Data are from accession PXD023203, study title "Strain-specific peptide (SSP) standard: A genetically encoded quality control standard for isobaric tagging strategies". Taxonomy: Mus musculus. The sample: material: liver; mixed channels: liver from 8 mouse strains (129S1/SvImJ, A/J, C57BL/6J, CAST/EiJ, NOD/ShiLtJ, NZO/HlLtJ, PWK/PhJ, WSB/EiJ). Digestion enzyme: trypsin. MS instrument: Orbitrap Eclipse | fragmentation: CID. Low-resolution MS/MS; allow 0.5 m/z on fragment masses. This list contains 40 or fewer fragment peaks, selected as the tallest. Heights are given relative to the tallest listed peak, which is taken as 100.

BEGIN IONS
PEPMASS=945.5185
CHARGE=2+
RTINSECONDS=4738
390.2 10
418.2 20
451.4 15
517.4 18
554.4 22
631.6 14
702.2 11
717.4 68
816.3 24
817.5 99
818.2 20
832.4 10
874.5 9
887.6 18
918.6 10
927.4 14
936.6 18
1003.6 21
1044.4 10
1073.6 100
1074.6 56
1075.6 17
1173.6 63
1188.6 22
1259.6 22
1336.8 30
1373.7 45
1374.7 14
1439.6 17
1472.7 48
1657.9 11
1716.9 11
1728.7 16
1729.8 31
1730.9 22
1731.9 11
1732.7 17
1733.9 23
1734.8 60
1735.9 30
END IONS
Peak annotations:
y7 1073.6
b5 817.5
y3 717.4
b9 1173.6
y11 1472.7
y10 1373.7
b10 1336.8
y2 554.4
y8 1188.6
y9 1259.6
b7 1003.6
b1 418.2
prec-18(2+) 936.6
y5 887.6
b2 517.4
b11 1439.6
y1 451.4
b3 631.6
y10 iso1 1374.7
b6 874.5
Top hit: (tmtpro)-LVNADGEAVYCK(tmtpro)
Confidence in the match: confident, 99%
Calculated mass: 1889.0214 Da; Mass error: +0.6 ppm; Matched intensity: 62%; Organism: Mus musculus; Observed mass: 1889.022 Da; Order not shown by the fragments: A8-V9